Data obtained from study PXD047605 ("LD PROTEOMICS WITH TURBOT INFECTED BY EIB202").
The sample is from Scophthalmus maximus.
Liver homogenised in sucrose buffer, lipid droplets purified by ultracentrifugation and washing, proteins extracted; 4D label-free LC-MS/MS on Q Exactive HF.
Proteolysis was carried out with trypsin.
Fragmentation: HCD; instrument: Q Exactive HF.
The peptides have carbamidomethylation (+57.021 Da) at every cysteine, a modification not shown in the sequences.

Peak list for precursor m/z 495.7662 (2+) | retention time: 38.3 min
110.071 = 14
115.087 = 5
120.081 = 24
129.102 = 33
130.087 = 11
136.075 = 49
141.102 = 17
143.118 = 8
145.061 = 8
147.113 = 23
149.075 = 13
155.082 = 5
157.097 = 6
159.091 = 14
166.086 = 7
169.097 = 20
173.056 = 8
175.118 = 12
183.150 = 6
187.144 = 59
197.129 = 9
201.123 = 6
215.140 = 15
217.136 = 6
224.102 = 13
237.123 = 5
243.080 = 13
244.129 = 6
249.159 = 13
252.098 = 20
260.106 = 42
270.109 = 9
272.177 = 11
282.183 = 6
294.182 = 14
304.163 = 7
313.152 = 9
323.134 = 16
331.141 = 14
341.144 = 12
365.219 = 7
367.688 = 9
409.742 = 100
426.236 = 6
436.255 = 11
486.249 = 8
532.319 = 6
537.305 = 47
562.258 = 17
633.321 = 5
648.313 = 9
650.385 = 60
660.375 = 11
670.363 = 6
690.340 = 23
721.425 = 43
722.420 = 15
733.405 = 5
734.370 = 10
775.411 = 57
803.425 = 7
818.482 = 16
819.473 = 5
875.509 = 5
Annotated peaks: [(120.081, "immonium F"), (129.102, "y1-H2O"), (130.087, "y1-NH3"), (141.102, "PA-CO internal"), (145.061, "a2"), (147.113, "y1"), (155.082, "GP internal"), (169.097, "PA internal"), (173.056, "b2"), (187.144, "LT-CO internal"), (197.129, "LT-H2O internal"), (215.140, "LT internal"), (244.129, "TAA internal"), (252.098, "b3-H2O"), (270.109, "b3"), (282.183, "PAL internal"), (294.182, "y2"), (313.152, "a4"), (323.134, "b4-H2O"), (341.144, "b4"), (365.219, "y3"), (409.742, "y8++"), (436.255, "y4"), (537.305, "y5"), (650.385, "y6"), (721.425, "y7"), (818.482, "y8"), (875.509, "y9")]
Possible identities:
1. N(deam)GPALTAAFK (near certain, 98%)
Precursor error: -0.4 ppm; Cleavages seen: 9 of 9; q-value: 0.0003; Observed mass: 989.518 Da; Order taken from the database: none